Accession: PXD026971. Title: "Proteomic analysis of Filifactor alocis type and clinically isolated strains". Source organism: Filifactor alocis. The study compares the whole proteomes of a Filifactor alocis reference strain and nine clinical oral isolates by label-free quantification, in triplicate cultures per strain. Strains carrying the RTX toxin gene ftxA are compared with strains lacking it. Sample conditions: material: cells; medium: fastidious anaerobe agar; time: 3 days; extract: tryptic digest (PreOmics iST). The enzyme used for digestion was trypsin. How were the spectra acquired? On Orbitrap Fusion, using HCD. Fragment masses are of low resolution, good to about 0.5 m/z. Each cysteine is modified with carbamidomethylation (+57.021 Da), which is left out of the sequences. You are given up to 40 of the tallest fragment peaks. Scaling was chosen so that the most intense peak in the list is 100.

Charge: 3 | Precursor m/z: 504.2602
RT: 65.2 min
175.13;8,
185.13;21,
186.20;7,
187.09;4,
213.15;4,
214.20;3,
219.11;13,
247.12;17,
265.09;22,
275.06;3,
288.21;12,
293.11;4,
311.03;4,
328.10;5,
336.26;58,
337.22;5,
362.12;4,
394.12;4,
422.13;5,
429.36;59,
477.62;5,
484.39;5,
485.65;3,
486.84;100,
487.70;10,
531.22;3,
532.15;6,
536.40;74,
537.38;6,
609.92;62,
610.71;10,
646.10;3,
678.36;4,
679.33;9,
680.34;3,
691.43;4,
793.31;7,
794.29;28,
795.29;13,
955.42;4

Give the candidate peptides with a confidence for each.
  EYFVDADGLGIRR | 0.99

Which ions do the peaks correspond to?
y1	175.13
y6^2	336.26
y8^2	429.36
y9^2	486.84
y10^2	536.40
y11^2	609.92
y12^2	691.43
b2	293.11
y4-NH3	484.39
b2-H2O	275.06
b3-H2O	422.13
a2	265.09

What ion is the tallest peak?
m/z 486.84 is identified as y9^2, representing the last 9 residues (DADGLGIRR), charge 2+.

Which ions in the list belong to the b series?
b2.